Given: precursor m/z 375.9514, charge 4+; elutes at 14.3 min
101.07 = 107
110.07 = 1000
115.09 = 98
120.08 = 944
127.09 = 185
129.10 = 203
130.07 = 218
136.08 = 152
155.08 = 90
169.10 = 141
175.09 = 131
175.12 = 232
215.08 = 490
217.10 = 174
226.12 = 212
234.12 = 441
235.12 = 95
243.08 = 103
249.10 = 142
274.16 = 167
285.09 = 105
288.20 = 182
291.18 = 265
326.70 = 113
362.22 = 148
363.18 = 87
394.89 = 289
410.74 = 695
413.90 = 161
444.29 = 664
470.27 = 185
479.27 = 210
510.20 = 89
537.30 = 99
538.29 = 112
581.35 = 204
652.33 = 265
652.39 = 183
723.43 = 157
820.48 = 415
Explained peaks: 175.12 y1 +R, 288.20 y2 +L, 444.29 y4 +GV, 581.35 y5 +H, 291.18 y5^2, 652.39 y6 +A, 326.70 y6^2, 723.43 y7 +A, 362.22 y7^2, 820.48 y8 +P, 410.74 y8^2, 274.16 y8^3, 479.27 y9^2 +H, 394.89 y11^3 +PQ, 413.90 y12^3 +G, 234.12 a2, 127.09 int(GP-CO), 155.08 int(GP), 169.10 int(PA), 226.12 int(PQ), 235.12 int(HP), 363.18 int(PQH), 101.07 imm Q, 110.07 imm H, 120.08 imm F
Best hit: NFGPQHPAAHGVLR
Estimated confidence: near certain
Lower-ranked matches: none in contention
Molecular formula: C67H101N23O17; Theoretical neutral mass: 1499.7746 Da; Matched intensity: 74%; Backbone bonds with an ion: 10 of 13; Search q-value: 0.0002; Source protein: NADH-quinone oxidoreductase subunit D (nuoD, Q5ZRU1); Location: 10-23; Protein's organism: Legionella pneumophila; Cleavage: one end was not made by the enzyme; Stretches of unproven order: N1-F2, P4-Q5, G11-V12

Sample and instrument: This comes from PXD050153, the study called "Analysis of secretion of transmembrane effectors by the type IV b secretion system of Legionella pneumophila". Derived from Legionella pneumophila. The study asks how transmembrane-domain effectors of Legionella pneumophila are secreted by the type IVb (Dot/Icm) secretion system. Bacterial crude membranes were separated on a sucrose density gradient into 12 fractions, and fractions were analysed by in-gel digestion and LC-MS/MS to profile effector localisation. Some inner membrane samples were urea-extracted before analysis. Digestion was done with trypsin. The spectra come from Q Exactive, and fragmentation was by HCD.